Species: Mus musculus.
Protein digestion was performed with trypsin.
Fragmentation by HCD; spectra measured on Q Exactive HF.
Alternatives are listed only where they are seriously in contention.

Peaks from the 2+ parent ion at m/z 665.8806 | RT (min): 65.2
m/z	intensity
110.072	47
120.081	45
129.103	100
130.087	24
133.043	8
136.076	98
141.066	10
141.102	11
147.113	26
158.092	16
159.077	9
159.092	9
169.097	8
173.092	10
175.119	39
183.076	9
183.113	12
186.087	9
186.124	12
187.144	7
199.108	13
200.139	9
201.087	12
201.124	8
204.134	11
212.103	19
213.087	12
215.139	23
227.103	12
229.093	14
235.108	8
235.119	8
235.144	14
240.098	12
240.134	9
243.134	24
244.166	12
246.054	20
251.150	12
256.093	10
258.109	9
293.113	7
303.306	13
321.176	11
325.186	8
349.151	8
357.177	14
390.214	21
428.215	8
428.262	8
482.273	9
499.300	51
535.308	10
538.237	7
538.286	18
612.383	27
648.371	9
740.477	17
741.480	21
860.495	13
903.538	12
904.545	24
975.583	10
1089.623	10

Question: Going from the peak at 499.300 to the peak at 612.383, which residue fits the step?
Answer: Difference 113.083, in line with leucine or isoleucine (L/I) (residue mass 113.084).

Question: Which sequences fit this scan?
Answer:
- LENAYKIPNLR: almost certain, 99%

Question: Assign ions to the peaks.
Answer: 136.076 is imm(Y); 158.092 is y1-NH3; 175.119 is y1; 215.139 is a2; 243.134 is b2; 325.186 is internal IPN; 349.151 is internal NAY; 357.177 is b3; 428.215 is b4; 482.273 is y4-NH3; 499.300 is y4; 612.383 is y5; 740.477 is y6; 903.538 is y7

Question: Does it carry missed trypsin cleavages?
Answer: Missed cleavages: 1; C-terminal to K6.

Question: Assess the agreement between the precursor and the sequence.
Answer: Calculated m/z: 665.8775; error: +4.6 ppm.